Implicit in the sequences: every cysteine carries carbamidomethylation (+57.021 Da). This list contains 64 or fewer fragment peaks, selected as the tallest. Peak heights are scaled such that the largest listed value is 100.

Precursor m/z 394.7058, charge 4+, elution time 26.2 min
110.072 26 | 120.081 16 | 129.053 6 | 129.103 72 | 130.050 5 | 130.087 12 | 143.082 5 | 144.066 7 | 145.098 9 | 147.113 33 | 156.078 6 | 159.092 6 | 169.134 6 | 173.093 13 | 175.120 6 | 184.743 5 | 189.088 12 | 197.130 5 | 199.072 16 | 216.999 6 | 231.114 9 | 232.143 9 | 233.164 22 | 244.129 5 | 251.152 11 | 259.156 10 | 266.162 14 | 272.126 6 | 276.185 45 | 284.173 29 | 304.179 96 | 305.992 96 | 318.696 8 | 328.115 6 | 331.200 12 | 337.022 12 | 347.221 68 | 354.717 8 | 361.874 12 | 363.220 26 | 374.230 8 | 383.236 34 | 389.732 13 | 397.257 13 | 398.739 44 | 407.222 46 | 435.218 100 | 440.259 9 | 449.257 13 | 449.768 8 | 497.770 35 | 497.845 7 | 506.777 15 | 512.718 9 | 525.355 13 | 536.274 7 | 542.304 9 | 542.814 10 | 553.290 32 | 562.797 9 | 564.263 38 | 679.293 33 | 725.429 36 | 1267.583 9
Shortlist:
1) RFMEDTAAEKLHK (very high, 99%)
Modified residues: none
Formula: C68H110N20O21S
Calculated monoisotopic mass: 1574.7875 Da
Share of listed intensity explained: 63%
Cleavages seen: 10 of 12
Taxon: Homo sapiens
Order not shown by the fragments: R1-F2, A8-E9
Fragment matches: immonium H (110.07), immonium F (120.08), y1-H2O (129.10), y1-NH3 (130.09), int. AA (143.08), int. TA-CO (145.10), y1 (147.11), int. TA (173.09), int. TAA (244.13), int. LH (251.15), y7+++ (266.16), int. AAE (272.13), a2 (276.19), y2 (284.17), b2 (304.18), y5-H2O++ (318.70), y6++ (363.22), y7-H2O++ (389.73), y3 (397.26), y7++ (398.74), a3 (407.22), b3 (435.22), y8-H2O++ (440.26), y8++ (449.26), y9-H2O++ (497.77), y9++ (506.78), y4 (525.36), b4 (564.26), b5 (679.29), y6 (725.43)

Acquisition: Sampled organism(s): Homo sapiens. Ions fragmented via HCD.